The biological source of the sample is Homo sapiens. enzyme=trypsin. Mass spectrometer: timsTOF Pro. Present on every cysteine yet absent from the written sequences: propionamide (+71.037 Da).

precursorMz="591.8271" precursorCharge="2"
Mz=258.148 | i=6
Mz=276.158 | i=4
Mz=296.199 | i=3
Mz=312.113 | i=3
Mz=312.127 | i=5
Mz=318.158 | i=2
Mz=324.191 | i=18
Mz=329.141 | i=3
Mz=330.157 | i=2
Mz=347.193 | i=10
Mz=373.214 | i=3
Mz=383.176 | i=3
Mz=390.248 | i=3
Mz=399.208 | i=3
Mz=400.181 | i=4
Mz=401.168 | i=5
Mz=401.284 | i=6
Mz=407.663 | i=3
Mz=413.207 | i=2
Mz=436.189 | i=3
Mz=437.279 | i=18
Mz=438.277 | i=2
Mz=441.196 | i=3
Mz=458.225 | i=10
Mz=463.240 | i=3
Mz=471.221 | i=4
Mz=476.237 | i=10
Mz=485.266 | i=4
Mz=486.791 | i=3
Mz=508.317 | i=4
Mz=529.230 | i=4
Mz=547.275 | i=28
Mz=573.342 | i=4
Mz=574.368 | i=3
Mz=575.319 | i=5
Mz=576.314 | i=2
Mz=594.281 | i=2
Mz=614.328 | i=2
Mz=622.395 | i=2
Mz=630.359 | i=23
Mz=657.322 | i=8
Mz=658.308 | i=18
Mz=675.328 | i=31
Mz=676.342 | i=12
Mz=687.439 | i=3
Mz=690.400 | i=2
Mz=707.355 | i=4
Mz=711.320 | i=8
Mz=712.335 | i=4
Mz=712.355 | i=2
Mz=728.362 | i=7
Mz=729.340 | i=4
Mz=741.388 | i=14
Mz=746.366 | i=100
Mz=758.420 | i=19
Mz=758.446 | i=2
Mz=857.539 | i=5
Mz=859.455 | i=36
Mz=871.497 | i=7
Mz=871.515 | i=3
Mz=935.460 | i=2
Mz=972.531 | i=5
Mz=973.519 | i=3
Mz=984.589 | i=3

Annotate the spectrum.
276.158 y2
347.193 y3
476.237 y4
547.275 y5
675.328 y6
746.366 y7
859.455 y8
972.531 y9
324.191 b3
437.279 b4
508.317 b5
258.148 y2-H2O
458.225 y4-H2O
657.322 y6-H2O
658.308 y6-NH3
728.362 y7-H2O
729.340 y7-NH3
296.199 a3
400.181 int AQAE
401.168 int AEAE

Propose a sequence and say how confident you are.
(-17.03)-QVLLAQAEAEK 99%

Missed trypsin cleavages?
No missed cleavages.

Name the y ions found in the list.
y2, y3, y4, y5, y6, y7, y8 and y9.